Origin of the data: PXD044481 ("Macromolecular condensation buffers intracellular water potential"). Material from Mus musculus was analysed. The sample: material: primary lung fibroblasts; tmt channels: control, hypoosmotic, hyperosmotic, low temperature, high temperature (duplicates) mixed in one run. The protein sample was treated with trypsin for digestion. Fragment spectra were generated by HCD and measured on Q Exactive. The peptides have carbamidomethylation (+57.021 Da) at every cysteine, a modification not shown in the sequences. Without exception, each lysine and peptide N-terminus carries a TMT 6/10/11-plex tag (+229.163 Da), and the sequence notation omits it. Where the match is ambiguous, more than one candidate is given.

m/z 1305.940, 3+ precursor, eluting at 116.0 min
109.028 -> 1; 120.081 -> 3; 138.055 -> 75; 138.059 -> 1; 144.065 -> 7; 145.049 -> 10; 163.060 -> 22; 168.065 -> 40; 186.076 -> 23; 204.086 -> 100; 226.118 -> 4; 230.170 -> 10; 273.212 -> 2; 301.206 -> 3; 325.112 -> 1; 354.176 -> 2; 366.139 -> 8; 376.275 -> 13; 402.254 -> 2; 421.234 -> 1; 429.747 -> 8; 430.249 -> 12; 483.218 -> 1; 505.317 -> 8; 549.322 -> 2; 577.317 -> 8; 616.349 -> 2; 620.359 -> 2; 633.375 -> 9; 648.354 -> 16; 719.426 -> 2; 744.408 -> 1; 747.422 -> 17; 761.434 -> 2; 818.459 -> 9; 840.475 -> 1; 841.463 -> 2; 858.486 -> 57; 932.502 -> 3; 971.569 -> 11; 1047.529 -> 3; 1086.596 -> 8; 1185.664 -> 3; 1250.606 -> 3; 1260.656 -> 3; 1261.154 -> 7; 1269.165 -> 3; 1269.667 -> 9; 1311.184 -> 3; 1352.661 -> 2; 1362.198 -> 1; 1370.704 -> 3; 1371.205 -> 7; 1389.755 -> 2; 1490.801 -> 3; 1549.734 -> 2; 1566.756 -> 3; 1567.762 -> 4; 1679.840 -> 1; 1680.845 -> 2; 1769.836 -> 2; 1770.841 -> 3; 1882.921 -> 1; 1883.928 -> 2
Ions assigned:
y1: 376.275
y2: 505.317
y3: 633.375
y4: 761.434
y5: 858.486
y5++: 429.747
y6: 971.569
y7: 1086.596
y8: 1185.664
y10: 1389.755
y11: 1490.801
b1: 301.206
b2: 430.249
b3: 577.317
b4: 648.354
b5: 747.422
b6: 818.459
b7: 932.502
b8: 1047.529
b11: 1352.661
b13: 1566.756
b14: 1679.840
y3-NH3: 616.349
y4-NH3: 744.408
y5-H2O: 840.475
y5-NH3: 841.463
y5-NH3++: 421.234
b13-NH3: 1549.734
a1: 273.212
a2: 402.254
a3: 549.322
a4: 620.359
a5: 719.426
ox HexNAc fragment: 138.055
ox HexNAc fragment: 144.065
ox HexNAc-2H2O: 168.065
ox HexNAc-H2O: 186.076
ox HexNAc: 204.086
ox HexHexNAc: 366.139
Y0++: 1269.165
Y1++: 1370.704
int. PQ: 226.118
int. PQQ: 354.176
int. PQQE: 483.218
immonium F: 120.081
cleaved tag: 230.170
Y1++ M+1: 1371.205
b13 M+1: 1567.762
b14 M+1: 1680.845
Peptide matches:
* AEFAVAN(HexNAc2Hex6)DTGFVDIPQQEK: 90%
Modifications: an N-glycan of composition HexNAc2Hex6 on N7
Elemental formula: C160[13C]8H265N27[15N]2O76
Explained intensity: 88%
Bonds covered: 17 of 18
Species: Mus musculus
Neutral mass: 3914.798 Da